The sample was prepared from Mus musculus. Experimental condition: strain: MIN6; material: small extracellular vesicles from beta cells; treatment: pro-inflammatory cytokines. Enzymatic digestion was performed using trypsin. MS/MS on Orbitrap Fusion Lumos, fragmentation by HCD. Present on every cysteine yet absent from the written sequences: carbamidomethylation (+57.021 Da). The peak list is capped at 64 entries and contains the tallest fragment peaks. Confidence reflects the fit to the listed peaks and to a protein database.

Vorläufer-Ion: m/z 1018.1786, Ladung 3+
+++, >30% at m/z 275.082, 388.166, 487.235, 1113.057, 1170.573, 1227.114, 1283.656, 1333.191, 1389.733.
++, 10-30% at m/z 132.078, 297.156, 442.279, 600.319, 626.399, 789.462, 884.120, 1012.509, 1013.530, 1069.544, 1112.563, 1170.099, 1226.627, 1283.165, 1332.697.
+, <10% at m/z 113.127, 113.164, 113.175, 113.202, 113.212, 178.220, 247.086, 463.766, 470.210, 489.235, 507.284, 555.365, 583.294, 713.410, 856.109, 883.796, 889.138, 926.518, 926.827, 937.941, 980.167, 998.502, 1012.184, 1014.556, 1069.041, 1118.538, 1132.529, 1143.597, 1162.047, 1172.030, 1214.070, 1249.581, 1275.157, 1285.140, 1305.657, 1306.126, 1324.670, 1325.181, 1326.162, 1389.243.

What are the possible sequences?
NCIVLIDSTPYRQ[Deamidated]WYESHYALPLGR
Reliability: 90%

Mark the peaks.
y22++ at 1333.191, y19++ at 1170.573, y21++ at 1283.656, y20++ at 1227.114, b3 at 388.166, b2 at 275.082, y23++ at 1389.733, y18++ at 1113.057, b4 at 487.235, precursor-NH3+++ at 1012.509, b5 at 600.319, y7 at 789.462, y17++ at 1069.544, y4 at 442.279, y6 at 626.399, y22-NH3++ isotope at 1325.181, precursor-H2O+++ at 1012.184, b21++ at 1306.126, b18++ at 1132.529, y24+++ at 980.167, b6 at 713.410, y11 at 1305.657, b19++ at 1214.070, b20++ at 1249.581, y8 at 926.518, y21-NH3++ at 1275.157, a2 at 247.086, y19-NH3++ at 1162.047, y8++ at 463.766, y22-NH3++ at 1324.670, y9++ at 507.284, y5 at 555.365, b9-H2O at 998.502, b4-NH3 at 470.210, b5-NH3 at 583.294